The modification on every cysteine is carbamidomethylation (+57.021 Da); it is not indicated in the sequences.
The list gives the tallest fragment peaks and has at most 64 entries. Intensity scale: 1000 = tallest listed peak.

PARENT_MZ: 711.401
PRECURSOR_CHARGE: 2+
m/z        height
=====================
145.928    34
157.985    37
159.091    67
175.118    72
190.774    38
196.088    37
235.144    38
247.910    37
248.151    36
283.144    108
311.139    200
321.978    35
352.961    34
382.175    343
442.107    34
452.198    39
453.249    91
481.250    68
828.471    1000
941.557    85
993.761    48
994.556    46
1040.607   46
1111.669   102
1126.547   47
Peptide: YFAVIPISGWLR
Estimated confidence: 0.90
Could also be: none
PTMs: none; Explained intensity: 78%; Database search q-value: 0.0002; Protein match: Delta(12) fatty acid desaturase fat-2 (fat-2, G5EGA5); Organism: Caenorhabditis elegans; Neutral mass: 1420.787 Da
Fragment ions: 159.091: imm W | 175.118: y1 | 283.144: a2 | 311.139: b2 | 382.175: b3 | 453.249: a4 | 481.250: b4 | 828.471: y7 | 941.557: y8 | 1111.669: y10

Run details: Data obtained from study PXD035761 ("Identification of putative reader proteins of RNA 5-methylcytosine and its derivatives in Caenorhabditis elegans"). Sample origin: Caenorhabditis elegans. The digestion used trypsin. Measured on Q Exactive. Fragment m/z values are singly charged equivalents where a charge could be assigned, and as recorded otherwise.